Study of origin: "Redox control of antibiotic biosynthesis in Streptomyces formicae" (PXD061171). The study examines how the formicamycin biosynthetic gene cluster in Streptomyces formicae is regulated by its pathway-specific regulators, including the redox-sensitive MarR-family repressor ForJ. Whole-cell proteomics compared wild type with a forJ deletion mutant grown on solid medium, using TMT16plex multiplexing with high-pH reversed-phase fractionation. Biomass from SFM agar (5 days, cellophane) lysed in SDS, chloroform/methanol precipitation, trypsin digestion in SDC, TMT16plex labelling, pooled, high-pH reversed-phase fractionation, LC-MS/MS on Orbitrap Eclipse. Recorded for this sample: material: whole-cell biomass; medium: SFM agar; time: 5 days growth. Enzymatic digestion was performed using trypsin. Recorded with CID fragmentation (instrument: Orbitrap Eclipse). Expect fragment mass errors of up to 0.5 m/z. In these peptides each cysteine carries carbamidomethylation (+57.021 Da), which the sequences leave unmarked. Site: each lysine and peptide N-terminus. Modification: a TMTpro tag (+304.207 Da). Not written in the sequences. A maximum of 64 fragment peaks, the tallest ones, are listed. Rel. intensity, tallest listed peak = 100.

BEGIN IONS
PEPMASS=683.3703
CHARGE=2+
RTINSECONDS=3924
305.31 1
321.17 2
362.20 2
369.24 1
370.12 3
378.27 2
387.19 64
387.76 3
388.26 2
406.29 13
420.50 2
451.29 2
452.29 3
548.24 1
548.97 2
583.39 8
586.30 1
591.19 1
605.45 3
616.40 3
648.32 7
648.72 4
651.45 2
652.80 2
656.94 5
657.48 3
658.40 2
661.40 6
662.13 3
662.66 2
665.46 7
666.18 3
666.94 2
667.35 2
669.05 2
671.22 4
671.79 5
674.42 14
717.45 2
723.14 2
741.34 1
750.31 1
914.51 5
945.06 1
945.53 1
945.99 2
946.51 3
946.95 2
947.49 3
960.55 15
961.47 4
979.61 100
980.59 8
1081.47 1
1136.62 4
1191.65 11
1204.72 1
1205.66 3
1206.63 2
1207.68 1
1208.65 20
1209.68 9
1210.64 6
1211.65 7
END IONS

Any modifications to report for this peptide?
Negative.

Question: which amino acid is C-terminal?
R (arginine).

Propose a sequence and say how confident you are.
- TPITFDPDR, secure

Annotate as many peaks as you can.
y3 387.19; y8 960.55; b1 406.29; b3 616.40; b4 717.45; b6 979.61; b8 1191.65; y3-NH3 370.12; a1 378.27; prec-H2O^2+ 674.42; b6 isotope 980.59

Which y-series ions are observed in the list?
y3 and y8.

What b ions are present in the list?
b1, b3, b4, b6 and b8.